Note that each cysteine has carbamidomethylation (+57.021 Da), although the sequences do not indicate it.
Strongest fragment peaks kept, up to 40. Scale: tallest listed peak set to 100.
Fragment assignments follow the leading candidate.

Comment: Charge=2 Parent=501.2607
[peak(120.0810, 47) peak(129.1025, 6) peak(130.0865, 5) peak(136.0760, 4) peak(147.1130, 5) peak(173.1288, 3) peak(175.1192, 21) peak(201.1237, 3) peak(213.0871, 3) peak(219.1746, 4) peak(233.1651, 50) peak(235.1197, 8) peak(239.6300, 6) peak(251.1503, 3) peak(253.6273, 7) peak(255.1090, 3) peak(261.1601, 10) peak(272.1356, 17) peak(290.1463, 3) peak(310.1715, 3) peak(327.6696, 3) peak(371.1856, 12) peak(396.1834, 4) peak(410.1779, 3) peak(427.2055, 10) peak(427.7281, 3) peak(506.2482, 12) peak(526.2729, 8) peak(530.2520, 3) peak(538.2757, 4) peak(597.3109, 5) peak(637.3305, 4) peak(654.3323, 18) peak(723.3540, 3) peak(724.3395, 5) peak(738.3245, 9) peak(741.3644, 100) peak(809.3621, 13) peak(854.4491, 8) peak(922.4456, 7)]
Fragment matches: y7 (741.3644), a2 (233.1651), immonium F (120.0810), y1 (175.1192), y6 (654.3323), y2-H2O (272.1356), y7++ (371.1856), b2 (261.1601), y3 (427.2055), y4 (526.2729), y8 (854.4491), y7-NH3 (724.3395), y5 (597.3109), y3-NH3 (410.1779), y6++ (327.6696), internal LS-CO (173.1288), y7-H2O (723.3540), y8++ (427.7281), internal LS (201.1237), y2 (290.1463)
Top hit: FLSGAVHDR
Chance of being right: 99%
Mods: none | Precursor error: -2.2 ppm | Explained intensity: 75% | Protein's organism: Homo sapiens | Neutral mass: 1000.507 Da | Stretches of unproven order: none

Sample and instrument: Sample source (organism): Homo sapiens. Recorded for this sample: run type: fraction series; strain: HEK293; material: cells; dose: 250 µg peptide; fraction: 06. Fragmentation = HCD.